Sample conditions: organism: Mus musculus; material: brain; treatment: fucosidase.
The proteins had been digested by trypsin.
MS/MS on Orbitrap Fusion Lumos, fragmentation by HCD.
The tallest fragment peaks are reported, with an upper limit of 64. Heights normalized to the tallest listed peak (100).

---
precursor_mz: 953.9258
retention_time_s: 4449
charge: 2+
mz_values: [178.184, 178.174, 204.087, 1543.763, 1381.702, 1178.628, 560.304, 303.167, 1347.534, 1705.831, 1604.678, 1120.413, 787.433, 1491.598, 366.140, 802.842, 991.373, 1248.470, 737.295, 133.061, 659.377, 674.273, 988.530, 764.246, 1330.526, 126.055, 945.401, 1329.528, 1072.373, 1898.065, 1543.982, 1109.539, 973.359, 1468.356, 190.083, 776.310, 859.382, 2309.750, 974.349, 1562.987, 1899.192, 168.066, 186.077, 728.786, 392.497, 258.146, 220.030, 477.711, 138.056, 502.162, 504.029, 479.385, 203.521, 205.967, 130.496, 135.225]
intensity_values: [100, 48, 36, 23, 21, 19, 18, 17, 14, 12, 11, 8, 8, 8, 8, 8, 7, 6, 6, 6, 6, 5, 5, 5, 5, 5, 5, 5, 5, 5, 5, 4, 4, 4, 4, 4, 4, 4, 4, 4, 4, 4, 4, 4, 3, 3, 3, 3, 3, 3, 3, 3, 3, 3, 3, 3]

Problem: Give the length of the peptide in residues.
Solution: It contains 17 residues.

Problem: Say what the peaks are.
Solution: 133.061 (y_1) | 190.083 (y_2) | 258.146 (int. SGI) | 303.167 (y_3) | 502.162 (b_4-H2O) | 560.304 (y_6) | 659.377 (y_7) | 764.246 (b_6) | 787.433 (y_8) | 945.401 (prec-NH3^2) | 973.359 (b_8-H2O) | 974.349 (b_8-NH3) | 991.373 (b_8) | 1120.413 (b_9) | 1248.470 (b_10) | 1329.528 (b_11-H2O) | 1330.526 (b_11-NH3) | 1347.534 (b_11) | 1491.598 (b_13) | 1604.678 (b_14)

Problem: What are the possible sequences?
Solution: ENEM(ox)DENLEQVSGIIGN
Estimated confidence: 99%

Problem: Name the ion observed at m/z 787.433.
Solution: You are looking at y_8 at m/z 787.433, which corresponds to the last 8 residues (QVSGIIGN), charge 1+.

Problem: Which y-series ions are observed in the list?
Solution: y1, y2, y3, y6, y7 and y8.

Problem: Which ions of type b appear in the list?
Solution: b6, b8, b9, b10, b11, b13 and b14.